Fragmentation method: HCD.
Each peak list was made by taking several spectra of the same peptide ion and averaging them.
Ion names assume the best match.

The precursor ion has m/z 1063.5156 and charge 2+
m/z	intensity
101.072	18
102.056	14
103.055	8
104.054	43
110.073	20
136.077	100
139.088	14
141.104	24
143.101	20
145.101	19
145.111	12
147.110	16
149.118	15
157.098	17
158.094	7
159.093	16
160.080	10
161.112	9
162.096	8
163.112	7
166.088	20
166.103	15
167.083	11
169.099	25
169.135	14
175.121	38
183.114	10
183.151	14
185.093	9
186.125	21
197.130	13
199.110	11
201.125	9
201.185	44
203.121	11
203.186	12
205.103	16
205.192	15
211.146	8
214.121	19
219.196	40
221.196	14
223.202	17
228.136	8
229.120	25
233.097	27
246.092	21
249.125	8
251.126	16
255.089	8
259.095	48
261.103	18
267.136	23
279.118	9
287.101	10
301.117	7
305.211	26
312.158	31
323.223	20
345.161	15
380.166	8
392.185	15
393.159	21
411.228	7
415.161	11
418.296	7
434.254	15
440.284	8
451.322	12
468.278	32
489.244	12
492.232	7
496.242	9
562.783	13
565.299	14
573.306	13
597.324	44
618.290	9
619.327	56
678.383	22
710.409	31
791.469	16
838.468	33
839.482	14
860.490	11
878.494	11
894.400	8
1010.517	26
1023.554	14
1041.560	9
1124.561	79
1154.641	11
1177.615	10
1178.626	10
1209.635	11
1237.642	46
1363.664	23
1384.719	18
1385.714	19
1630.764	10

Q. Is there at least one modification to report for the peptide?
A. Yes, it is modified: an iTRAQ 8-plex tag on the N-terminus.

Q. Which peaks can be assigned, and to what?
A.
* 166.088 = y(1) +F
* 267.136 = y(2) +T
* 468.278 = b(1) +(+304.21)-Y
* 597.324 = b(2) +E
* 710.409 = b(3) +L
* 838.468 = b(4) +Q
* 1010.517 = b(6) +GD
* 1124.561 = b(7) +N
* 1237.642 = b(8) +I
* 1384.719 = b(9) +F
* 249.125 = y(2)-H2O
* 380.166 = y(3)-H2O
* 440.284 = a(1)
* 1209.635 = a(8)
* 287.101 = int. GDN
* 301.117 = int. QGD
* 345.161 = int. MNV
* 393.159 = int. FMN
* 415.161 = int. QGDN
* 492.232 = int. FMNV
* 101.072 = Imm-Q
* 102.056 = Imm-E
* 104.054 = Imm-M
* 136.077 = Imm-Y
* 305.211 = tag ion
* 839.482 = b(4) M+1
* 1385.714 = b(9) M+1

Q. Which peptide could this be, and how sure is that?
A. (+304.21)-YELQGDNIFMNVMTF
Estimated confidence: 99%

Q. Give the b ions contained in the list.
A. b1, b2, b3, b4, b6, b7, b8 and b9.

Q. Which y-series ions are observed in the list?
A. y1 and y2.

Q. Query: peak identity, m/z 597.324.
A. Peak m/z 597.324 -> b(2): the first 2 residues (YE), charge 1+.

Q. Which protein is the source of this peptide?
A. N-acetylneuraminate anomerase NanQ (nanQ, P45424), residues 38 to 52.